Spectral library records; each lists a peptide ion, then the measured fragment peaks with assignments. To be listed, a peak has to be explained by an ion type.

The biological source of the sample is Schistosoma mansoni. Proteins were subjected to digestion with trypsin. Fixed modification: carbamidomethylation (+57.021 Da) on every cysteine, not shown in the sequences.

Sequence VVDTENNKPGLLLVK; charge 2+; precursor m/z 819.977
129.103 37 y1-H2O
130.087 25 y1-NH3
147.113 34 y1
171.149 62 a2
199.144 24 b2
246.181 23 y2
268.166 7 int(PGL)
314.172 4 b3
359.265 17 y3
381.250 21 int(PGLL)
472.350 4 y4
494.334 26 int(PGLLL)
593.404 9 int(PGLLLV)
739.507 100 y7
867.596 10 y8
981.637 10 y9
1095.684 7 y10
Confidence: 99%